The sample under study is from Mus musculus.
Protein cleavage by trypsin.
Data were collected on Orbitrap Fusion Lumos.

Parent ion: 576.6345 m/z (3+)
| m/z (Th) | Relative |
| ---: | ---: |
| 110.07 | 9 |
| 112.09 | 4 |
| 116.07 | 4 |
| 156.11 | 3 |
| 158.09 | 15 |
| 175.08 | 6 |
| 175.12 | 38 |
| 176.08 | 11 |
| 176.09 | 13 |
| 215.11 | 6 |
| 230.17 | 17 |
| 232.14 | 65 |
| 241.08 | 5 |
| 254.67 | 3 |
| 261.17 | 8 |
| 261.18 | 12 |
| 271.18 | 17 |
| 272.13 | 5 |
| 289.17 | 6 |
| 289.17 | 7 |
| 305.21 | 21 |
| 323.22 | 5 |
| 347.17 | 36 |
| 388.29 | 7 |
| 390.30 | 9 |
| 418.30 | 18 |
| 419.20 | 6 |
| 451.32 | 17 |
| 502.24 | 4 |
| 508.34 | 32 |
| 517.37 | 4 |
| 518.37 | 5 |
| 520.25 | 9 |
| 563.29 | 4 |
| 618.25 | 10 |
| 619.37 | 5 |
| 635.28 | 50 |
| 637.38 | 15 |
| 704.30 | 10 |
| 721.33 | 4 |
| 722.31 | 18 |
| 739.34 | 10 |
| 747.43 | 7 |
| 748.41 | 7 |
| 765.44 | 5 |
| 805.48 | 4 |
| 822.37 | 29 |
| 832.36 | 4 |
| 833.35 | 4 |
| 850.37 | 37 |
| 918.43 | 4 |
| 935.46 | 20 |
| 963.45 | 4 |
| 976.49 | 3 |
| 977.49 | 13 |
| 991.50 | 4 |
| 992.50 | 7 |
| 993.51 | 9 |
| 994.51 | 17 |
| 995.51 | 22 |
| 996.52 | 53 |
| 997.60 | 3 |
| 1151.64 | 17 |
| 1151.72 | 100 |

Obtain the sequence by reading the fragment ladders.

Given a precursor m/z of 576.6345 and a charge of 3+, the neutral mass equals 1726.882 Da.

y fragments, read from the C-terminus, starting with one water and one proton (19.018):
y1 451.32: +432.30 = K(+304.21)
y2 508.34: +57.02 = G
y3 637.38: +129.04 = E
y4 765.44: +128.06 = Q
Step from the final y ion to the whole peptide (MH+): 962.45 = a stretch of undetermined residues

Take a proton (1.007) as the start and read the b series from the N-terminus:
b2 272.13: +271.12 = a gap that may be D + R (this step gives no order)
b3 419.20: +147.07 = F
b4 520.25: +101.05 = T
b5 635.28: +115.03 = D
b6 722.31: +87.03 = S
b7 850.37: +128.06 = Q
b8 963.45: +113.08 = L/I

That gives {271.12}FTDSQLQEGK(+304.21); these steps do not settle the rest. L is written for L/I.

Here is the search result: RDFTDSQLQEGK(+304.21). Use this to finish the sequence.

271.12: RD, 271.128 by calculation
Whole peptide: calculated 1726.881 Da, measured 1726.882.

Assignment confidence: 99%
Assignments: Imm-R-NH3 at 112.09, y2++ at 254.67, b2 at 272.13, whole tag at 305.21, b3 at 419.20, y1 at 451.32, b4-H2O at 502.24, y2 at 508.34, b4 at 520.25, b5-NH3 at 618.25, y3-H2O at 619.37, b5 at 635.28, y3 at 637.38, b6-H2O at 704.30, b6 at 722.31, y4-H2O at 747.43, y4-NH3 at 748.41, y4 at 765.44, a7 at 822.37, b7-H2O at 832.36, b7-NH3 at 833.35, b7 at 850.37, a8 at 935.46, b8 at 963.45